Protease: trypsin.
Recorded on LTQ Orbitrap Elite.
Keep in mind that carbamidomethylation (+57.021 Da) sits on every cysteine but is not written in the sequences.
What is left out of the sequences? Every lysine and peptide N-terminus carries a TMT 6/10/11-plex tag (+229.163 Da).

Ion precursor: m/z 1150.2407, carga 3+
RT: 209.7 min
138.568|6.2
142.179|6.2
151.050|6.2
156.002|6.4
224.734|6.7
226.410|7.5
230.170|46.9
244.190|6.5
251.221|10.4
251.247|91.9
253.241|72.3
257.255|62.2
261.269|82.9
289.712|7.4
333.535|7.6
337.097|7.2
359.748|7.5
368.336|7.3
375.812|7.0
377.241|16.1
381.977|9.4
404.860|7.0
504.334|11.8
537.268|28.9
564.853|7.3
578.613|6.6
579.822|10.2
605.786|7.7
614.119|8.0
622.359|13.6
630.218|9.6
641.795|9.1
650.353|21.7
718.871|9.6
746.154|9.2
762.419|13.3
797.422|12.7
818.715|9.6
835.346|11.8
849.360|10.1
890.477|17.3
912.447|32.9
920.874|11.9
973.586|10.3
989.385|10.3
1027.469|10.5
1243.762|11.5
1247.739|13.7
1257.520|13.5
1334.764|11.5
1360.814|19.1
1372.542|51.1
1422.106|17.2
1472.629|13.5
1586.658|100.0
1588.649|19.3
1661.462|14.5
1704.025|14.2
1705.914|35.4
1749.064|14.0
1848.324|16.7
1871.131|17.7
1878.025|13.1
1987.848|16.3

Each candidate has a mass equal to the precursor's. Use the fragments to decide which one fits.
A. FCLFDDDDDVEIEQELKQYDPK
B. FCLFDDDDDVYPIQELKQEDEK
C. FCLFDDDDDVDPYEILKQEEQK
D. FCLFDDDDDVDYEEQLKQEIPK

C, namely FCLFDDDDDVDPYEILKQEEQK.

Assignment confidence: secure, 99%
Annotated peaks: {"tag ion": 230.170, "b1": 377.241, "y2": 504.334, "b2": 537.268, "a3": 622.359, "b3": 650.353, "y4": 762.419, "b4": 797.422, "y5": 890.477, "b5": 912.447, "int. PYEILK": 973.586, "b6": 1027.469, "y6": 1247.739, "b8": 1257.520, "y7": 1360.814, "b9": 1372.542, "b11": 1586.658}